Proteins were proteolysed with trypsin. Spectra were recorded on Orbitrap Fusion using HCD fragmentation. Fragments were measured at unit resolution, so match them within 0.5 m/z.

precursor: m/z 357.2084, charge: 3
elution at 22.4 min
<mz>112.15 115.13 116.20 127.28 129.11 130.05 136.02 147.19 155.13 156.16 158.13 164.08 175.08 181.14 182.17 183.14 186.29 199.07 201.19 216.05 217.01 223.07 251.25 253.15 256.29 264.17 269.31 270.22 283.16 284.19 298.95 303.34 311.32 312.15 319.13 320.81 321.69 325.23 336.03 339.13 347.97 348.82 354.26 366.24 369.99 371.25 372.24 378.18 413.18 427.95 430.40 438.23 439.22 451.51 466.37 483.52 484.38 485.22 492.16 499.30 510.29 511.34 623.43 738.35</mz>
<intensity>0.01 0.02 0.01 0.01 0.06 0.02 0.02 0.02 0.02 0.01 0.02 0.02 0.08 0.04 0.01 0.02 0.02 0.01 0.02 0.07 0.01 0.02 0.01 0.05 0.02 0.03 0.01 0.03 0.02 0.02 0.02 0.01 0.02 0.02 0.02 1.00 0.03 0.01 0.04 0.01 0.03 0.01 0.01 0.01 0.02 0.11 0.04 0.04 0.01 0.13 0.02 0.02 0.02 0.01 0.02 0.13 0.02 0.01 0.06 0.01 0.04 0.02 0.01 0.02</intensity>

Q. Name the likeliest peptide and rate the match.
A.
#1 SQVDIRPVR (near certain, 99%)

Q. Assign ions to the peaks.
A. 175.08 [y1+]; 371.25 [y3+]; 264.17 [y4++]; 320.81 [y5++]; 378.18 [y6++]; 427.95 [y7++]; 216.05 [b2+]; 510.29 [y4-NH3+]; 511.34 [y4-NH3+ isotope]

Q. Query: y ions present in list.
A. y1, y3, y4, y5, y6 and y7.

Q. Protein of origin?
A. 30S ribosomal protein S1 (rpsA, A0A1S1P200), residues 144 to 152.